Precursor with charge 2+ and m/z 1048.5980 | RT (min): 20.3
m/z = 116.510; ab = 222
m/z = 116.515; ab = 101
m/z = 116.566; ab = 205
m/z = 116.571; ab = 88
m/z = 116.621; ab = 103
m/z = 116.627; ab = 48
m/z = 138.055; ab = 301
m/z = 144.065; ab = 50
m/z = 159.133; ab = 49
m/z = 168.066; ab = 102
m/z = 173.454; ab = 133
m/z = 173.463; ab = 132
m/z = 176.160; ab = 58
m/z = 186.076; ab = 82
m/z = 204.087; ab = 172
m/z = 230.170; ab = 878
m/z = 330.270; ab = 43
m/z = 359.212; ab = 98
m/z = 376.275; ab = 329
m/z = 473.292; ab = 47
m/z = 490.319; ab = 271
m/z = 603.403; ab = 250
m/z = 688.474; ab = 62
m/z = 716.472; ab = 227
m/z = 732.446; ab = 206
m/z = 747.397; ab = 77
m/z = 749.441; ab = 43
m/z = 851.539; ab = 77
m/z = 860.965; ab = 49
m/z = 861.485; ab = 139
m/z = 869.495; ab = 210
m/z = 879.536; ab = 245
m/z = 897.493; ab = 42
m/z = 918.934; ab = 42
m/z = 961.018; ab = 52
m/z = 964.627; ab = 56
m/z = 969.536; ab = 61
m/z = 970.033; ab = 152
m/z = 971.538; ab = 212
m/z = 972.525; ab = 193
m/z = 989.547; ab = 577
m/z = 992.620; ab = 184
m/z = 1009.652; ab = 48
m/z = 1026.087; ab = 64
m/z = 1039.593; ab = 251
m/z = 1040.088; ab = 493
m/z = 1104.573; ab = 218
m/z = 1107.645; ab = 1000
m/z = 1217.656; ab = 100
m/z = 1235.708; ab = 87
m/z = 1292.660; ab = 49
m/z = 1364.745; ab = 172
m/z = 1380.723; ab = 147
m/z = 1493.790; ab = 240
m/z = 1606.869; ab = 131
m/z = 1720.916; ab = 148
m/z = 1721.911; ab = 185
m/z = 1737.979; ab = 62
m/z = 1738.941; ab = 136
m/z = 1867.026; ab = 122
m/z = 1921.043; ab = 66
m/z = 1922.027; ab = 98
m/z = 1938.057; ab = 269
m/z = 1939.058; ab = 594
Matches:
1. (+229.16)-EK(+229.16)YIDQEELNK(+229.16): very high, 99%
Modifications: a TMT 6/10/11-plex tag on the N-terminus, a TMT 6/10/11-plex tag on K2 and a TMT 6/10/11-plex tag on K11; Precursor error: +2.1 ppm; Backbone bonds with an ion: 10 of 10; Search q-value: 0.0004
Assignments:
y_1	376.28
y_2	490.32
y_3	603.40
y_4	732.45
y_5	861.49
y_6	989.55
y_7	1104.57
y_8	1217.66
y_9	1380.72
y_10	1737.98
y_10++	869.50
b_1	359.21
b_2	716.47
b_3	879.54
b_4	992.62
b_5	1107.65
b_6	1235.71
b_7	1364.75
b_8	1493.79
b_8++	747.40
b_9	1606.87
b_10	1720.92
b_10++	860.97
y_2-NH3	473.29
y_6-H2O	971.54
y_6-NH3	972.53
a_2	688.47
a_3	851.54
a_4	964.63
p-H2O++	1039.59
p-NH3++	1040.09
int K(+229.16)YID	749.44
tag ion	230.17
b_10 isotope	1721.91

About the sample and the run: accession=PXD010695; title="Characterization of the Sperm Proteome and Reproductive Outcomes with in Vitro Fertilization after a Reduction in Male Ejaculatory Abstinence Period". The sample was obtained from Homo sapiens. Cleaved with trypsin. Run on Orbitrap Fusion, fragmented with HCD.